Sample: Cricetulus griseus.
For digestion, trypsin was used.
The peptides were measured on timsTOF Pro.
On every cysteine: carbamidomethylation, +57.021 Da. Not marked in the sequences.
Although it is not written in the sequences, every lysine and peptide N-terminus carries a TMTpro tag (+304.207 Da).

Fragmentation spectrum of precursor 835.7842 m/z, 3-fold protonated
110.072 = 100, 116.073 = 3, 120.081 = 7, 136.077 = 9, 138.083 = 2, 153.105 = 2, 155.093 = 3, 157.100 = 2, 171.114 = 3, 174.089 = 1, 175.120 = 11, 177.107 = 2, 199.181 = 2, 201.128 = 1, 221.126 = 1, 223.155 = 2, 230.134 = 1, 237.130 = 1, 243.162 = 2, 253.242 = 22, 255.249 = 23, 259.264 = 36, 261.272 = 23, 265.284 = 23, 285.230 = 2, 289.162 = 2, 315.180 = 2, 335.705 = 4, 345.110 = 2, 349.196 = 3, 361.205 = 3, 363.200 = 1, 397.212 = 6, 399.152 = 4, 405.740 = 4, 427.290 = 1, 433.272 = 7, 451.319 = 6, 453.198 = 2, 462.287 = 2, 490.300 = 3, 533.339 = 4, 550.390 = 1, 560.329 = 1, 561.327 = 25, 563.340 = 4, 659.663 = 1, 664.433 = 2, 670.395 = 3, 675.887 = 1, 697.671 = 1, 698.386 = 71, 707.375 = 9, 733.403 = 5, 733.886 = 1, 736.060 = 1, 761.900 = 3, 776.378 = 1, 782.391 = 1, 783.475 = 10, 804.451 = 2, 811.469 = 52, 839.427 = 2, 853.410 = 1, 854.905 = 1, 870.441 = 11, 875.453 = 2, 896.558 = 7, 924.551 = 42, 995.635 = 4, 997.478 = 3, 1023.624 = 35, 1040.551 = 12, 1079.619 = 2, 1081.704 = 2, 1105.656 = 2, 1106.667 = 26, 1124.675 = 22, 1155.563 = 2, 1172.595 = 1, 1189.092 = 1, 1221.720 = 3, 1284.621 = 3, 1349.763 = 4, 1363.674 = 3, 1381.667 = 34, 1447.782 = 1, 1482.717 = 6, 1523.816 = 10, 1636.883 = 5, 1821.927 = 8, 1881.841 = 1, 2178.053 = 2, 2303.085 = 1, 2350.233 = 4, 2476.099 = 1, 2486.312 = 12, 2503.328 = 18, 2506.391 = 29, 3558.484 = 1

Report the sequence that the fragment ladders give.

Since the precursor at m/z 835.7842 has charge 3+, its neutral mass is 2504.331 Da.

y series read C-terminus first; origin at water plus a proton (19.018):
y1 175.120: +156.102 = R
y 707.375: +532.255 = a gap (residues unknown)
y 870.441: +163.066 = Y
y 1040.551: +170.110 = a gap that may be A + V, or G + L/I (this step gives no order)
y 1155.563: +115.012 = D
y 1284.621: +129.058 = E
y 1381.667: +97.046 = P
y 1482.717: +101.050 = T
From the final y ion to the full peptide (MH+): 1022.62 = a gap (residues unknown)

b ladder from the N-terminus, baseline proton = 1.007:
b1 433.272: +432.265 = Q with the terminal +304.21
b2 490.300: +57.028 = G
b3 561.327: +71.027 = A
b4 698.386: +137.059 = H
b5 811.469: +113.083 = L/I
b6 924.551: +113.082 = L/I
b7 1023.624: +99.073 = V
b8 1124.675: +101.051 = T
b9 1221.720: +97.045 = P

From these steps alone: QGAHLLVTPED<170.110>Y<532.255>R. Leu and Ile weigh the same, so both are written L.

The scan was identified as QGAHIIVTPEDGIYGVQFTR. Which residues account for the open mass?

- GI: calculated 170.106, observed 170.110
- GVQFT: calculated 532.265, observed 532.255
Calculated mass 2504.335 Da; observed 2504.331 Da.

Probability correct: 99%
Annotation: 175.120 [y1], 707.375 [y6], 870.441 [y7], 1040.551 [y9], 1155.563 [y10], 1284.621 [y11], 1381.667 [y12], 1482.717 [y13], 433.272 [b1], 490.300 [b2], 561.327 [b3], 698.386 [b4], 811.469 [b5], 924.551 [b6], 1023.624 [b7], 1124.675 [b8], 1221.720 [b9], 675.887 [b10^2+], 733.403 [b11^2+], 761.900 [b12^2+], 853.410 [y7-17], 1363.674 [y12-18], 782.391 [y14-18^2+], 839.427 [y15-17^2+], 1106.667 [b8-18], 1447.782 [b11-18], 533.339 [a3], 670.395 [a4], 783.475 [a5], 896.558 [a6], 171.114 [int GI], 399.152 [int PEDG], 427.290 [int IIVT], 110.072 [immonium H], 120.081 [immonium F], 136.077 [immonium Y]